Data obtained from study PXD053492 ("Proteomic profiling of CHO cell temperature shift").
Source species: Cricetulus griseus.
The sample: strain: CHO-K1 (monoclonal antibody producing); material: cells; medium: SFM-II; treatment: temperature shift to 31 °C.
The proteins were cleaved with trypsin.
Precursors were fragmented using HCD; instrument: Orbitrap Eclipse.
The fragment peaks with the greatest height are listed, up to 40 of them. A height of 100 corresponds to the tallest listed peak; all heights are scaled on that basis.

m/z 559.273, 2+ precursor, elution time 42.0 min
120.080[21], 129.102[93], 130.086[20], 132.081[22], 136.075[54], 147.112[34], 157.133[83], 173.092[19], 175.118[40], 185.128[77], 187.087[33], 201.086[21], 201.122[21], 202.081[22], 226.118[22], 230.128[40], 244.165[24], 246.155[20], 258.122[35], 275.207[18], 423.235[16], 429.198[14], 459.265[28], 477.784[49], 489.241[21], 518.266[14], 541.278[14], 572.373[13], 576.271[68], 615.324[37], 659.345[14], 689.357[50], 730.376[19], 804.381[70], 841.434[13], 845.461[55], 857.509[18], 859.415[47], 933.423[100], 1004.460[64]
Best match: LAEDLSNEAR (secure, 99%)
PTMs: none | Elemental formula: C45H76N14O19 | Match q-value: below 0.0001 | Residues the ladder does not order: N7-E8
Fragment matches:
120.080[21] = none, 129.102[93] = none, 130.086[20] = none, 132.081[22] = none, 136.075[54] = none, 147.112[34] = none, 157.133[83] = a2, 173.092[19] = internal AE-CO, 175.118[40] = y1, 185.128[77] = b2, 187.087[33] = none, 201.086[21] = internal AE, 201.122[21] = internal LS, 202.081[22] = internal SN, 226.118[22] = none, 230.128[40] = none, 244.165[24] = none, 246.155[20] = y2, 258.122[35] = none, 275.207[18] = none, 423.235[16] = none, 429.198[14] = b4, 459.265[28] = none, 477.784[49] = none, 489.241[21] = y4, 518.266[14] = none, 541.278[14] = none, 572.373[13] = none, 576.271[68] = y5, 615.324[37] = none, 659.345[14] = none, 689.357[50] = y6, 730.376[19] = none, 804.381[70] = y7, 841.434[13] = none, 845.461[55] = none, 857.509[18] = none, 859.415[47] = none, 933.423[100] = y8, 1004.460[64] = y9